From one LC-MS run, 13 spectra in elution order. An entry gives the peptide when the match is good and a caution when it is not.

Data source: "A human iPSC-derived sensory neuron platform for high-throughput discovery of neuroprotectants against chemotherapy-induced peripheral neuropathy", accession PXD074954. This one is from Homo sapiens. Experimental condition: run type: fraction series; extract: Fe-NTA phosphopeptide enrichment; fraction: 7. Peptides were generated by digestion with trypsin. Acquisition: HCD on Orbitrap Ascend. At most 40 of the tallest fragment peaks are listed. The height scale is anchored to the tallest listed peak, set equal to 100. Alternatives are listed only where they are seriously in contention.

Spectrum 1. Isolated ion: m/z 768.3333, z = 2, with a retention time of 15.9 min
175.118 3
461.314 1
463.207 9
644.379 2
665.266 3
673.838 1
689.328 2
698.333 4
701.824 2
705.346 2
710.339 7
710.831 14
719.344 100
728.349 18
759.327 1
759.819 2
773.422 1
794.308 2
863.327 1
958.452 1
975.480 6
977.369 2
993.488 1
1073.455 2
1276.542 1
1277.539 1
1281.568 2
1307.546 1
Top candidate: [TMTpro]-RNS[Phospho]ESDQC[Carbamidomethyl]R
Assignment confidence: 99%
Runners-up: nothing close
Fragment matches: 175.118 -> y1; 461.314 -> b1; 463.207 -> y3; 644.379 -> b3-H3PO4; 665.266 -> y5; 719.344 -> p-H3PO4(2+); 759.327 -> p-H2O(2+); 759.819 -> p-NH3(2+); 773.422 -> b4-H3PO4; 794.308 -> y6; 863.327 -> y7-H3PO4; 975.480 -> b6-H3PO4; 977.369 -> y8-H3PO4; 1073.455 -> b6

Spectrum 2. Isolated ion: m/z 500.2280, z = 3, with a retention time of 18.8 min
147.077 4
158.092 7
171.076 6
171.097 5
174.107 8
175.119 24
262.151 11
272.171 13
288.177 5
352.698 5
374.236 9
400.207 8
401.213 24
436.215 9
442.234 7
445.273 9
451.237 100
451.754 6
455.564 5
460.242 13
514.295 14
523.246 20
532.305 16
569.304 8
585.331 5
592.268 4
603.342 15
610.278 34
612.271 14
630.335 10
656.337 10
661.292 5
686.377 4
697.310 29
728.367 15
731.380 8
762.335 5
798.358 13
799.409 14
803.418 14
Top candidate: [TMTpro]-S[Phospho]ASATSSSSSSR
Assignment confidence: 95%
Runners-up: nothing close
Fragment matches: 158.092 -> y1-NH3; 175.119 -> y1; 262.151 -> y2; 436.215 -> y4; 445.273 -> b2-H3PO4; 523.246 -> y5; 532.305 -> b3-H3PO4; 592.268 -> y6-H2O; 603.342 -> b4-H3PO4; 610.278 -> y6; 612.271 -> b3-H2O; 697.310 -> y7; 798.358 -> y8

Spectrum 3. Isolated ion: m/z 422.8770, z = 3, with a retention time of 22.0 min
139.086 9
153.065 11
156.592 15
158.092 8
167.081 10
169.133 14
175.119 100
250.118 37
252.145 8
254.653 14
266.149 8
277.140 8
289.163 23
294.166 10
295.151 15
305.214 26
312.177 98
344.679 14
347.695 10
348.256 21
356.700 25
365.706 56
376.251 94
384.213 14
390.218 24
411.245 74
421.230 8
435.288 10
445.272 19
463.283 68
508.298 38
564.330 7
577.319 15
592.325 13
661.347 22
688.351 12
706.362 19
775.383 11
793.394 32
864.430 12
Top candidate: [TMTpro]-ASES[Phospho]PVHR
Assignment confidence: 99%
Runners-up: nothing close
Fragment matches: 156.592 -> y2(2+); 158.092 -> y1-NH3; 175.119 -> y1; 254.653 -> y4(2+); 289.163 -> y5-H3PO4(2+); 294.166 -> y2-H2O; 295.151 -> y2-NH3; 305.214 -> cleaved tag; 312.177 -> y2; 348.256 -> a1; 376.251 -> b1; 390.218 -> p-H3PO4(3+); 411.245 -> y3; 435.288 -> a2; 445.272 -> b2-H2O; 463.283 -> b2; 508.298 -> y4; 564.330 -> a3; 577.319 -> y5-H3PO4; 592.325 -> b3; 661.347 -> b4-H3PO4; 706.362 -> y6-H3PO4; 793.394 -> y7-H3PO4

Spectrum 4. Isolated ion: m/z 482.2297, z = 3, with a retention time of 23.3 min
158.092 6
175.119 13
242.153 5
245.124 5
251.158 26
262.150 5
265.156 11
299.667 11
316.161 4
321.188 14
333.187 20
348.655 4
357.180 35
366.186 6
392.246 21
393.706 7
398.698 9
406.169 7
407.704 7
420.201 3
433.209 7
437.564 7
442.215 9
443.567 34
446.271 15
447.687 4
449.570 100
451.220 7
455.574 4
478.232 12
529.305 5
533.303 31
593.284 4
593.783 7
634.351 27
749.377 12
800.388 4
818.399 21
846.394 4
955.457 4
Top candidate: [TMTpro]-SHS[Phospho]DTSIASR
Assignment confidence: 99%
Runners-up: nothing close
Fragment matches: 158.092 -> y1-NH3; 175.119 -> y1; 245.124 -> y2-NH3; 262.150 -> y2; 265.156 -> b2(2+); 299.667 -> b3-H3PO4(2+); 316.161 -> y3-NH3; 333.187 -> y3; 348.655 -> b3(2+); 357.180 -> b4-H3PO4(2+); 366.186 -> y7-H2O(2+); 392.246 -> b1; 406.169 -> b4(2+); 407.704 -> b5-H3PO4(2+); 446.271 -> y4; 447.687 -> b5-H2O(2+); 449.570 -> p-H3PO4(3+); 451.220 -> b6-H3PO4(2+); 478.232 -> y9-H3PO4(2+); 529.305 -> b2; 533.303 -> y5; 634.351 -> y6; 749.377 -> y7; 818.399 -> y8-H3PO4; 955.457 -> y9-H3PO4

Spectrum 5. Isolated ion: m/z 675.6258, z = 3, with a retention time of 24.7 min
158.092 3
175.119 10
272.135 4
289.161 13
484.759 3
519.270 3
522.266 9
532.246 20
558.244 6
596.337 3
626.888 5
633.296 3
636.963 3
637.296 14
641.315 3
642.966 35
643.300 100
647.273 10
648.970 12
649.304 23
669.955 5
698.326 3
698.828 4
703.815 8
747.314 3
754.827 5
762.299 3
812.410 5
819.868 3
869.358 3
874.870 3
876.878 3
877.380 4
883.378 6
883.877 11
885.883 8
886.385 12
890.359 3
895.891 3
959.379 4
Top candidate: [TMTpro]-YGATDRS[Phospho]QDDGGENR
Assignment confidence: 99%
Runners-up: nothing close
Fragment matches: 158.092 -> y1-NH3; 175.119 -> y1; 272.135 -> y2-NH3; 289.161 -> y2; 484.759 -> b6(2+); 519.270 -> b7-H3PO4(2+); 532.246 -> y5; 558.244 -> y10-H3PO4(2+); 596.337 -> b3; 642.966 -> p-H3PO4(3+); 647.273 -> y6; 669.955 -> p-NH3(3+); 698.326 -> b10-H3PO4(2+); 698.828 -> b10-H3PO4(2+) M+1; 747.314 -> b10(2+); 762.299 -> y7; 812.410 -> b5; 819.868 -> b13-H3PO4(2+); 890.359 -> y8; 959.379 -> y9-H3PO4

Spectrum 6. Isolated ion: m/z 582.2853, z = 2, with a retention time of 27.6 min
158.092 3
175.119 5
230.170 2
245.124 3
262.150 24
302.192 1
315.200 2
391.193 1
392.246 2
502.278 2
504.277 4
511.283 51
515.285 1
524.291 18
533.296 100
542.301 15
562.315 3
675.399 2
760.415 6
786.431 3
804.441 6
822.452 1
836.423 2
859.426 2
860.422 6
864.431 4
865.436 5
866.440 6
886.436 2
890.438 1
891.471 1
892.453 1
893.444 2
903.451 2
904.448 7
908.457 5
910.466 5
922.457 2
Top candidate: [TMTpro]-STS[Phospho]LESR
Assignment confidence: 60%
Runners-up: [TMTpro]-ST[Phospho]SLESR 35%
The fragments leave the site open.
Fragment matches (top candidate): 158.092 -> y1-NH3; 175.119 -> y1; 245.124 -> y2-NH3; 262.150 -> y2; 391.193 -> y3; 392.246 -> b1; 504.277 -> y4; 533.296 -> p-H3PO4(2+); 562.315 -> b3-H3PO4; 675.399 -> b4-H3PO4; 804.441 -> b5-H3PO4; 891.471 -> b6-H3PO4

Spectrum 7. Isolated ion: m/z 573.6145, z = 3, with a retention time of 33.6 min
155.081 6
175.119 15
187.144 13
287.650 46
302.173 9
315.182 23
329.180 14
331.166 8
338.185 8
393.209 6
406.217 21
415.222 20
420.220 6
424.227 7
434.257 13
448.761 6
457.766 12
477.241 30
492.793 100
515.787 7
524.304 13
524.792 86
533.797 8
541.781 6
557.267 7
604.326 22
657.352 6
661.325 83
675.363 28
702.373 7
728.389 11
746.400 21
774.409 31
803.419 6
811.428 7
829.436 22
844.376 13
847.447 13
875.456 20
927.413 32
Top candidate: [TMTpro]-ETS[Phospho]AATLSPGASSR
Assignment confidence: 55%
Runners-up: [TMTpro]-ET[Phospho]SAATLSPGASSR 40%
The fragments leave the site open.
Fragment matches (top candidate): 155.081 -> int. PG; 175.119 -> y1; 287.650 -> y6(2+); 302.173 -> int. TLS; 331.166 -> y7(2+); 420.220 -> y4; 434.257 -> b1; 477.241 -> y5; 557.267 -> y6-NH3; 604.326 -> b3-H3PO4; 661.325 -> y7; 675.363 -> b4-H3PO4; 746.400 -> b5-H3PO4; 774.409 -> y8; 844.376 -> b5; 847.447 -> b6-H3PO4; 875.456 -> y9; 927.413 -> b6-H2O

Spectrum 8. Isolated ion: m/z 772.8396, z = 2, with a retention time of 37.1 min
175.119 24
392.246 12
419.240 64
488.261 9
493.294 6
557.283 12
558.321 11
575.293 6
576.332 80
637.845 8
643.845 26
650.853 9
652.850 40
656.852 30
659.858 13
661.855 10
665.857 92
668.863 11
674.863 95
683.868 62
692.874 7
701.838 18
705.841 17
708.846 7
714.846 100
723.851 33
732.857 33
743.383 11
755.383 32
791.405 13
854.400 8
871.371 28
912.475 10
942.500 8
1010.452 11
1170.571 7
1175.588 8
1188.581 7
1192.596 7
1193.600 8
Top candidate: [TMTpro]-STT[Phospho]PTSS[Phospho]PFR
Assignment confidence: 95%
Runners-up: nothing close
Fragment matches: 175.119 -> y1; 392.246 -> b1; 419.240 -> y3; 488.261 -> y4-H3PO4; 493.294 -> b2; 575.293 -> y5-H3PO4; 576.332 -> b3-H3PO4; 723.851 -> p-H3PO4(2+); 854.400 -> b5-H2O; 871.371 -> y7

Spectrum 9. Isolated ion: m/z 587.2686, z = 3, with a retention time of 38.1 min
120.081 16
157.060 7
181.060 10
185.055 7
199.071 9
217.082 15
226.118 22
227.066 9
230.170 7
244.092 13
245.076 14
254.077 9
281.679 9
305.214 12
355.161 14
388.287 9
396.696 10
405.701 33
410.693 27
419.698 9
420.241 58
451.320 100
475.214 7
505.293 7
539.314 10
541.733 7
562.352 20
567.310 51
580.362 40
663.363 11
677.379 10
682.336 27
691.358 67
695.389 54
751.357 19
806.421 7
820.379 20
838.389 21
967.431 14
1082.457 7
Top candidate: [TMTpro]-DFDS[Phospho]SEDEK[TMTpro]
Assignment confidence: 70%
Runners-up: [TMTpro]-DFDSS[Phospho]EDEK[TMTpro] 30%
The fragments leave the site open.
Fragment matches (top candidate): 120.081 -> imm. F; 199.071 -> int. SE-H2O; 217.082 -> int. SE; 227.066 -> int. ED-H2O; 245.076 -> int. ED; 281.679 -> y2-H2O(2+); 305.214 -> cleaved tag; 420.241 -> b1; 451.320 -> y1; 539.314 -> a2; 562.352 -> y2-H2O; 567.310 -> b2; 580.362 -> y2; 677.379 -> y3-H2O; 682.336 -> b3; 695.389 -> y3; 751.357 -> b4-H3PO4; 806.421 -> y4-H2O; 838.389 -> b5-H3PO4; 967.431 -> b6-H3PO4; 1082.457 -> b7-H3PO4

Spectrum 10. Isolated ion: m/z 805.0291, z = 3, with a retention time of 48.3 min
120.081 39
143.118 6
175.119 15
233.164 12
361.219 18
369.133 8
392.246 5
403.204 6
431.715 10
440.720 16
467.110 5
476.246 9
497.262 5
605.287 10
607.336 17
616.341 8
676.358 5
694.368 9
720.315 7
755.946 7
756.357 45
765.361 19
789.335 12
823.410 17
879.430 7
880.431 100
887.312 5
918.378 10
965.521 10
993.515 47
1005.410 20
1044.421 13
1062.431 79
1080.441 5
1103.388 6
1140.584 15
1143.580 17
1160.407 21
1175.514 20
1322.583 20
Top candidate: [TMTpro]-SSQSEGIFLGSES[Phospho]DEDSVR
Assignment confidence: 99%
Runners-up: nothing close
Fragment matches: 120.081 -> imm. F; 175.119 -> y1; 361.219 -> y3; 392.246 -> b1; 476.246 -> y4; 605.287 -> y5; 607.336 -> b3; 676.358 -> b4-H2O; 694.368 -> b4; 720.315 -> y6; 789.335 -> y7-H3PO4; 823.410 -> b5; 880.431 -> b6; 887.312 -> y7; 918.378 -> y8-H3PO4; 965.521 -> a7; 993.515 -> b7; 1005.410 -> y9-H3PO4; 1062.431 -> y10-H3PO4; 1103.388 -> y9; 1140.584 -> b8; 1160.407 -> y10; 1175.514 -> y11-H3PO4; 1322.583 -> y12-H3PO4

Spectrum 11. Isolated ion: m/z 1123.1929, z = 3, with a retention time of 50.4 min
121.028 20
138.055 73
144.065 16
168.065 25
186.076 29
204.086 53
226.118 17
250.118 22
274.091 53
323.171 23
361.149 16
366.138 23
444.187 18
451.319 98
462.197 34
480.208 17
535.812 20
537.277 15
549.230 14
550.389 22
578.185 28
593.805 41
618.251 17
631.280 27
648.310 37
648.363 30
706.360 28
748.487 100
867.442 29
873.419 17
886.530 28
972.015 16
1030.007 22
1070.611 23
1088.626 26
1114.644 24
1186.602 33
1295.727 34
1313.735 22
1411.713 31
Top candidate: [Acetyl]-SS[Phospho]PTTSSLDTPLPGNGPPQPGAPSSS[Phospho]PTVK[TMTpro]
Assignment confidence: 30%
Runners-up: [Acetyl]-SS[Phospho]PTTSSLDTPLPGNGPPQPGAPSS[Phospho]SPTVK[TMTpro] 5%; other 65%
The fragments leave the site open.
Fragment matches (top candidate): 226.118 -> int. PGA; 323.171 -> int. PPQ; 451.319 -> y1; 550.389 -> y2; 578.185 -> b5-H2O; 593.805 -> y8(2+); 706.360 -> y11(2+); 748.487 -> y4; 867.442 -> y14(2+); 1030.007 -> y18(2+); 1088.626 -> y8-H3PO4; 1186.602 -> y8; 1313.735 -> y11-H3PO4; 1411.713 -> y11

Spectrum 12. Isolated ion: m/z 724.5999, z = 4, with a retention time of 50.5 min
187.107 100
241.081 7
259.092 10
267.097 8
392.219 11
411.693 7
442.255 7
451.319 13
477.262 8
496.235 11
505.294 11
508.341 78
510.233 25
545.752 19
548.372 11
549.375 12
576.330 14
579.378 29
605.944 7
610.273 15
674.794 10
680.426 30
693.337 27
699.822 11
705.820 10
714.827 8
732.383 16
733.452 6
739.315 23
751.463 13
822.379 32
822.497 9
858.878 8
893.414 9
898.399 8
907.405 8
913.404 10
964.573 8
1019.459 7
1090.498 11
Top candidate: [TMTpro]-GDSEEAS[Phospho]GAEEEVGTVAAAATAGK[TMTpro]
Assignment confidence: 99%
Runners-up: nothing close
Fragment matches: 241.081 -> int. EE-H2O; 259.092 -> int. EE; 451.319 -> y1; 477.262 -> b2; 508.341 -> y2; 579.378 -> y3; 680.426 -> y4; 693.337 -> b4; 733.452 -> y5-H2O; 751.463 -> y5; 822.379 -> b5; 822.497 -> y6; 893.414 -> b6; 964.573 -> y8; 1019.459 -> b8-H3PO4; 1090.498 -> b9-H3PO4

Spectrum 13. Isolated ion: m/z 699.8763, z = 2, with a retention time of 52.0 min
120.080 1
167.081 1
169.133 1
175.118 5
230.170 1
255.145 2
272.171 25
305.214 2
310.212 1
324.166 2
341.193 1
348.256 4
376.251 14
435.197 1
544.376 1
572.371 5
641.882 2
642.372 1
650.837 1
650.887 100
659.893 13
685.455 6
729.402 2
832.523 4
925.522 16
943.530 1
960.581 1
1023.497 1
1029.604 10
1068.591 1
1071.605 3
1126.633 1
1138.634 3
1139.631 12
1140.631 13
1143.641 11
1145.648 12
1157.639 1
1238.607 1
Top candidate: [TMTpro]-APVLFQS[Phospho]PR
Assignment confidence: 99%
Runners-up: nothing close
Fragment matches: 120.080 -> imm. F; 175.118 -> y1; 255.145 -> y2-NH3; 272.171 -> y2; 305.214 -> cleaved tag; 310.212 -> int. PVL; 341.193 -> y3-H3PO4; 348.256 -> a1; 376.251 -> b1; 544.376 -> a3; 572.371 -> b3; 650.887 -> p-H3PO4(2+); 685.455 -> b4; 729.402 -> y6-H3PO4; 832.523 -> b5; 925.522 -> y8-H3PO4; 960.581 -> b6; 1023.497 -> y8; 1029.604 -> b7-H3PO4